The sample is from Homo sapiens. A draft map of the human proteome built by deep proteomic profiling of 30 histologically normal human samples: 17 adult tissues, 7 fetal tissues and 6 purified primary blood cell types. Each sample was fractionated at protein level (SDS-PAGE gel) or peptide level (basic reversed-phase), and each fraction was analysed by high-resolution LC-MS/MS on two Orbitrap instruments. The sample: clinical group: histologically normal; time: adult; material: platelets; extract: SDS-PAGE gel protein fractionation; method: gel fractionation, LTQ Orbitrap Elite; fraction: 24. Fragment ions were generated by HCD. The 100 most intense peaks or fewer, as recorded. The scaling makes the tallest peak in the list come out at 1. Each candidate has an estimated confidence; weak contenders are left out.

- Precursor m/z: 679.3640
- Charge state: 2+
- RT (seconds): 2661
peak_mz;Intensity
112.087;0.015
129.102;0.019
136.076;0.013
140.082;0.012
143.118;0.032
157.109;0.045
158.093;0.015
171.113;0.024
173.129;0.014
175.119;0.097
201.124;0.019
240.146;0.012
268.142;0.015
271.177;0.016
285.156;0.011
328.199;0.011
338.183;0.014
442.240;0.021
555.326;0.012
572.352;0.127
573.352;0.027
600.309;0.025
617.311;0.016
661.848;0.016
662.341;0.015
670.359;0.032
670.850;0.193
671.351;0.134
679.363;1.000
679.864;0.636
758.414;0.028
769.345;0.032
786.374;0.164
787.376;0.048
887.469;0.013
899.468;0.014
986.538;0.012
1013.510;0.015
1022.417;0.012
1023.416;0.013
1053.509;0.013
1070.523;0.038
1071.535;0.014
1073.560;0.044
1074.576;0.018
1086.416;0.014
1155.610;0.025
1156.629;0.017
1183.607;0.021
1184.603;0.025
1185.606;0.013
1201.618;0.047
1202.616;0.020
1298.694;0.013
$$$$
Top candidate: [Carbamyl]-LQSSLTLFSYR
Probability correct: 65%
Assignments:
y1	175.119
y2	338.183
y8	986.538
y9	1073.560
y10	1201.618
b2	285.156
b10	1183.607
y1-H2O	157.109
y1-NH3	158.093
y10-NH3	1184.603
a1	129.102
a10	1155.610
prec-H2O 2+	670.359
prec-NH3 2+	670.850
prec 2+	679.363
immonium R-NH3	112.087
immonium Y	136.076
prec-NH3 2+ isotope	671.351
prec 2+ isotope	679.864
y10-NH3 isotope	1185.606
y10 isotope	1202.616